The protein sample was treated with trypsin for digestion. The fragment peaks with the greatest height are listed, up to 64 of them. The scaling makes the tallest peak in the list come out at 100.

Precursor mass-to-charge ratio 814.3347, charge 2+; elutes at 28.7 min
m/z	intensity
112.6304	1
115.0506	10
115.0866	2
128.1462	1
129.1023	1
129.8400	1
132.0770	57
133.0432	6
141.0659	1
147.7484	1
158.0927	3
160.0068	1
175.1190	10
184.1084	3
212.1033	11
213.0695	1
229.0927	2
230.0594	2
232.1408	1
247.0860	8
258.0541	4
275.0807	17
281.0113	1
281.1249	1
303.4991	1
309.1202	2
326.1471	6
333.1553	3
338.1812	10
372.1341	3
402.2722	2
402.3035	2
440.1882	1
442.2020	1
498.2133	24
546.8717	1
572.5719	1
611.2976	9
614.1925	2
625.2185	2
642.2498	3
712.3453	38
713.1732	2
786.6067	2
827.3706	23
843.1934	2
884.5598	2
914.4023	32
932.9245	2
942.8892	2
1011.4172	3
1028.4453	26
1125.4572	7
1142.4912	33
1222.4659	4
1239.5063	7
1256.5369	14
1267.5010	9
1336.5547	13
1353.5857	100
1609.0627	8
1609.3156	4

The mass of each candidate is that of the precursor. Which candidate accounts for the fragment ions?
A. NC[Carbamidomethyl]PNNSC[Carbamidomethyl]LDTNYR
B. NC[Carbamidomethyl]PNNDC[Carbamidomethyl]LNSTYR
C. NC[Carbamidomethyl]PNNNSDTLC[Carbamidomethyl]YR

NC[Carbamidomethyl]PNNNSDTLC[Carbamidomethyl]YR, choice C. Compare the matched b and y ions: 8 for A, 8 for B and 13 for C.

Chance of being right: 0.99
Peak labels:
* 133.0432 = Imm-C(cam)
* 158.0927 = y1-NH3
* 175.1190 = y1
* 184.1084 = PN-CO internal
* 212.1033 = PN internal
* 229.0927 = NN internal
* 247.0860 = a2
* 258.0541 = b2-NH3
* 275.0807 = b2
* 326.1471 = PNN internal
* 338.1812 = y2
* 372.1341 = b3
* 440.1882 = PNNN internal
* 498.2133 = y3
* 611.2976 = y4
* 642.2498 = PNNNSD internal
* 712.3453 = y5
* 827.3706 = y6
* 914.4023 = y7
* 1011.4172 = y8-NH3
* 1028.4453 = y8
* 1125.4572 = y9-NH3
* 1142.4912 = y9
* 1239.5063 = y10-NH3
* 1256.5369 = y10
* 1336.5547 = y11-NH3
* 1353.5857 = y11